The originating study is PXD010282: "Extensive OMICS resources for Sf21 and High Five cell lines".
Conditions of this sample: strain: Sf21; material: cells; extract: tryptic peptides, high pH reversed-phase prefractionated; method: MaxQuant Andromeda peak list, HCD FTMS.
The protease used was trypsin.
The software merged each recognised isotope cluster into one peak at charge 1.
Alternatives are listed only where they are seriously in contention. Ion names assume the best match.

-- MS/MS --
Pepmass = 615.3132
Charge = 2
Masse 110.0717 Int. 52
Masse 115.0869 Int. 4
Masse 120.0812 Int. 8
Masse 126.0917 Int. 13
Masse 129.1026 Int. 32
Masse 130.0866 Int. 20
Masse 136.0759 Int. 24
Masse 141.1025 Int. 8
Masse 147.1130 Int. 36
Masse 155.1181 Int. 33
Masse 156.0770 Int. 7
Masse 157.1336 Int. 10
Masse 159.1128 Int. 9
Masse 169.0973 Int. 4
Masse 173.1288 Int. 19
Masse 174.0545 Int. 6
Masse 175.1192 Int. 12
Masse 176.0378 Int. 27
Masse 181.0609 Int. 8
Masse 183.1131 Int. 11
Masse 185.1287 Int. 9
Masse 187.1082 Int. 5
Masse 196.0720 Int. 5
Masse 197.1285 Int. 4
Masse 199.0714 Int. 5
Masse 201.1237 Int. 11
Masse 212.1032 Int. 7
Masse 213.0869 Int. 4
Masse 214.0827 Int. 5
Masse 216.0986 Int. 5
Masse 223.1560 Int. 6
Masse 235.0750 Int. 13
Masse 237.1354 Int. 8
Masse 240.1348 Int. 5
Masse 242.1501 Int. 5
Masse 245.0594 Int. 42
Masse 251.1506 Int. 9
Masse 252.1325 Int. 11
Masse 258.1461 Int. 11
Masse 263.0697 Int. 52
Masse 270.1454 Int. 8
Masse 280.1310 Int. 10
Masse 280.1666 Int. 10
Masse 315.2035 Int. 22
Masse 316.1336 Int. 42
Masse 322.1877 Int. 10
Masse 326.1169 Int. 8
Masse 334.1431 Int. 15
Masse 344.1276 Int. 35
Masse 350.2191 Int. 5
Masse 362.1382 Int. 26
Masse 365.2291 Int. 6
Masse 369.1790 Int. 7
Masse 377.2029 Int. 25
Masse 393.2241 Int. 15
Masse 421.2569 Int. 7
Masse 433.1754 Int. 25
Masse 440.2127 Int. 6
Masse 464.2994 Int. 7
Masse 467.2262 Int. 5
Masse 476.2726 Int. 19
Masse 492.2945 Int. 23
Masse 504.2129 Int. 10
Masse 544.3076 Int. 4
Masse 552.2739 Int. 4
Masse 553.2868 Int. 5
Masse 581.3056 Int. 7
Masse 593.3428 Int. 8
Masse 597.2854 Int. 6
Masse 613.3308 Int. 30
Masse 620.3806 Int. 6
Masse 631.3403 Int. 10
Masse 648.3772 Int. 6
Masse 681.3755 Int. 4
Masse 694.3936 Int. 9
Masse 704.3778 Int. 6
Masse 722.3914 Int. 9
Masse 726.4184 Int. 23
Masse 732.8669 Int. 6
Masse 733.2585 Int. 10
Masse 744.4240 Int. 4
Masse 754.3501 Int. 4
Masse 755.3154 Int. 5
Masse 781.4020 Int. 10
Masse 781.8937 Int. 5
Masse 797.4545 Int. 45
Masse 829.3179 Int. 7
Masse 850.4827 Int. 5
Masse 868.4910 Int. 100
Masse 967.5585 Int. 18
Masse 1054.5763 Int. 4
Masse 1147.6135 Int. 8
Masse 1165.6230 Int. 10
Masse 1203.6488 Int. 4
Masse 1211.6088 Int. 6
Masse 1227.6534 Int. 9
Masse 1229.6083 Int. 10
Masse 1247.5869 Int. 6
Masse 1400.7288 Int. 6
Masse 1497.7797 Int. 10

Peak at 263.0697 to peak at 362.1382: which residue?
The gap amounts to 99.0685; the matching residue is valine (V) at residue mass 99.0684.

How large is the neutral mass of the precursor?
M = (m/z − 1.00728) × 2 = 1228.612 Da.

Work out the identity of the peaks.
{"147.11": "y1+ +K", "377.20": "y3+ +TE", "476.27": "y4+ +V", "613.33": "y5+ +H", "726.42": "y6+ +L", "797.45": "y7+ +A", "868.49": "y8+ +A", "967.56": "y9+ +V", "176.04": "b1+ +(fo)-M(ox)", "263.07": "b2+ +S", "362.14": "b3+ +V", "433.18": "b4+ +A", "504.21": "b5+ +A", "754.35": "b7+ +LH", "129.10": "y1-H2O+", "130.09": "y1-NH3+", "258.15": "y2-H2O+", "850.48": "y8-H2O+", "199.07": "b2-CH4SO+", "245.06": "b2-H2O+", "344.13": "b3-H2O+", "369.18": "b4-CH4SO+", "440.21": "b5-CH4SO+", "235.08": "a2+", "334.14": "a3+", "157.13": "internal-AL-CO", "159.11": "internal-SV-CO", "169.10": "internal-SV-H2O", "173.13": "internal-VT-CO", "183.11": "internal-VT-H2O", "185.13": "internal-AL", "187.11": "internal-SV", "201.12": "internal-VT", "223.16": "internal-LH-CO", "237.14": "internal-HV", "242.15": "internal-VAA", "251.15": "internal-LH", "322.19": "internal-ALH", "350.22": "internal-LHV", "393.22": "internal-AALH", "421.26": "internal-ALHV", "467.23": "internal-HVTE", "110.07": "immonium H"}

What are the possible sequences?
- (fo)-M(ox)SVAALHVTEK [strong]

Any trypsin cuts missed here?
No.